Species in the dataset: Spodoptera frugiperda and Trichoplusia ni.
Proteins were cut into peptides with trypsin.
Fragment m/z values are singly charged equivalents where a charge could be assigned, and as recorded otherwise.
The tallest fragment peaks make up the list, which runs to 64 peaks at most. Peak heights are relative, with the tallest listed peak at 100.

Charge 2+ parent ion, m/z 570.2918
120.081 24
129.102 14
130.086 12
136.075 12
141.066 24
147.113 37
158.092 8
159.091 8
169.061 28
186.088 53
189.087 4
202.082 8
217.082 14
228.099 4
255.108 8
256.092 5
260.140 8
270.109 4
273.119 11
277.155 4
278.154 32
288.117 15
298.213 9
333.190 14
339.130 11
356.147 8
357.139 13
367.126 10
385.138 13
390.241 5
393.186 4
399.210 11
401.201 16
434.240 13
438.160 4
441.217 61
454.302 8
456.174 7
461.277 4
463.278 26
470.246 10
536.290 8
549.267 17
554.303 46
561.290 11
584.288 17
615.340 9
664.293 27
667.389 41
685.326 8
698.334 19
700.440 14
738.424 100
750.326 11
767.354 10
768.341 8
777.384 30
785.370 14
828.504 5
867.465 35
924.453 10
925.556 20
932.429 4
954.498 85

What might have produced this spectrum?
ANSEAIIYMK (99%)

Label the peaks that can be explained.
129.102: y1-H2O; 130.086: y1-NH3; 136.075: immonium Y; 147.113: y1; 158.092: a2; 169.061: b2-NH3; 186.088: b2; 189.087: int SE-CO; 202.082: int NS; 217.082: int SE; 255.108: b3-H2O; 256.092: b3-NH3; 270.109: int SEA-H2O; 273.119: b3; 277.155: int IY; 278.154: y2; 288.117: int SEA; 298.213: int AII; 385.138: b4-NH3; 390.241: int IIY; 401.201: int SEAI; 434.240: y7++; 441.217: y3; 456.174: b5-NH3; 461.277: int AIIY; 536.290: y4-H2O; 554.303: y4; 561.290: precursor-H2O++; 667.389: y5; 738.424: y6; 867.465: y7; 954.498: y8